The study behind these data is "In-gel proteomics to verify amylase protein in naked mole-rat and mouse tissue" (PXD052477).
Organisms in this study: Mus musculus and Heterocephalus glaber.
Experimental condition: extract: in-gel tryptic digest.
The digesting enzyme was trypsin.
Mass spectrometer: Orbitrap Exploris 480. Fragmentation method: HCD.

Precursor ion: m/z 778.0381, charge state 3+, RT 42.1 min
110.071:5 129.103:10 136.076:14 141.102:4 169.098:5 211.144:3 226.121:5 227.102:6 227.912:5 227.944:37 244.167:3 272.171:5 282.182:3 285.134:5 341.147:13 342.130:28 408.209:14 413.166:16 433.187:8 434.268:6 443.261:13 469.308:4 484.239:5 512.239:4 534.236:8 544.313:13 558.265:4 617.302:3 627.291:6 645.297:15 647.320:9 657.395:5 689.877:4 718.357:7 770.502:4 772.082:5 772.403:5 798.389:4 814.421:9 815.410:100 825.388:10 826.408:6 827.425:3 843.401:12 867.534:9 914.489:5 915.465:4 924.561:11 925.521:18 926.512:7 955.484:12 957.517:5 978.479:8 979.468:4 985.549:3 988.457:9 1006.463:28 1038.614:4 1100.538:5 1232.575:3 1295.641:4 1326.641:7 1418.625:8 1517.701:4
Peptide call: no peptide assigned
Precursor neutral mass: 2331.092 Da